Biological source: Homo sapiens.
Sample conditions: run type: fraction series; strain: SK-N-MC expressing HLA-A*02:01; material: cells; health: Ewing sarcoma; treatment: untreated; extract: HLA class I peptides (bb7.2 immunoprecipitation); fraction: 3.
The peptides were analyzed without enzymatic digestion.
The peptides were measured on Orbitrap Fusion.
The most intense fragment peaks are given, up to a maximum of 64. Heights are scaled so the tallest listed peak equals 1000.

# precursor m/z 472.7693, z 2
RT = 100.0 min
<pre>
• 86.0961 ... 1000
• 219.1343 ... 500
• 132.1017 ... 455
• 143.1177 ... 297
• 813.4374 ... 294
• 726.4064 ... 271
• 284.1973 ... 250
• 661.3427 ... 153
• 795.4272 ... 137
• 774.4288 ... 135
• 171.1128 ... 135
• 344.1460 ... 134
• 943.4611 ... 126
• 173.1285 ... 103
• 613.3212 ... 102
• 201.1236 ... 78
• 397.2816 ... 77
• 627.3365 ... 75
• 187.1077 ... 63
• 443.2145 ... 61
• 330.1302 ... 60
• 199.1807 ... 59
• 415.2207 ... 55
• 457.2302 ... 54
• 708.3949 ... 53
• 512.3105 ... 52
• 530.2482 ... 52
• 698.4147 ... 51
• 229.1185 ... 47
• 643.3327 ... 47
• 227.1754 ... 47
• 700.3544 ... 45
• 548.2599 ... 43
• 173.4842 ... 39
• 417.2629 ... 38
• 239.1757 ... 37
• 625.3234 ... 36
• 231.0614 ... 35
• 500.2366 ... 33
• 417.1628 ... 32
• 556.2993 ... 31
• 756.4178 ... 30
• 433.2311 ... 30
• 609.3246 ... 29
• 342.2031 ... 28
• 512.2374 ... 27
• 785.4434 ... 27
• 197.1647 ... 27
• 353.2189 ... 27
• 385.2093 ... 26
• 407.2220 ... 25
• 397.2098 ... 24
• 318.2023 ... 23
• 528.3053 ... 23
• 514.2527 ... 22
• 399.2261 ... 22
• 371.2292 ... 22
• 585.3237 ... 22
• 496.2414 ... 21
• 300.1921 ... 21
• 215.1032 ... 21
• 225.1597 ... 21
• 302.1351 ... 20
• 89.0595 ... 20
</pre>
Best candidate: GLILDDVSL, probability 99%
Molecular formula: C42H73N9O15
Error: +1.5 ppm
Intensity explained: 85%
Backbone bonds with an ion: 7 of 8
Protein match: Prohibitin 1 (PHB1, P35232)
Measured neutral mass: 943.524 Da
Peak identities: 86.0961 [immonium L/I] | 132.1017 [y_1] | 143.1177 [a_2] | 171.1128 [b_2] | 187.1077 [int(VS)] | 199.1807 [int(LI-CO)] | 201.1236 [y_2-H2O] | 215.1032 [int(DV)] | 219.1343 [y_2] | 227.1754 [int(LI)] | 229.1185 [int(LD)] | 231.0614 [int(DD)] | 284.1973 [b_3] | 300.1921 [y_3-H2O] | 302.1351 [int(DVS)] | 318.2023 [y_3] | 330.1302 [int(DDV)] | 342.2031 [int(ILD)] | 344.1460 [int(LDD)] | 397.2816 [b_4] | 415.2207 [y_4-H2O] | 417.1628 [int(DDVS)] | 433.2311 [y_4] | 443.2145 [int(LDDV)] | 457.2302 [int(ILDD)] | 512.3105 [b_5] | 530.2482 [y_5-H2O] | 548.2599 [y_5] | 609.3246 [b_6-H2O] | 627.3365 [b_6] | 643.3327 [y_6-H2O] | 661.3427 [y_6] | 698.4147 [a_7] | 708.3949 [b_7-H2O] | 726.4064 [b_7] | 756.4178 [y_7-H2O] | 774.4288 [y_7] | 785.4434 [a_8] | 795.4272 [b_8-H2O] | 813.4374 [b_8]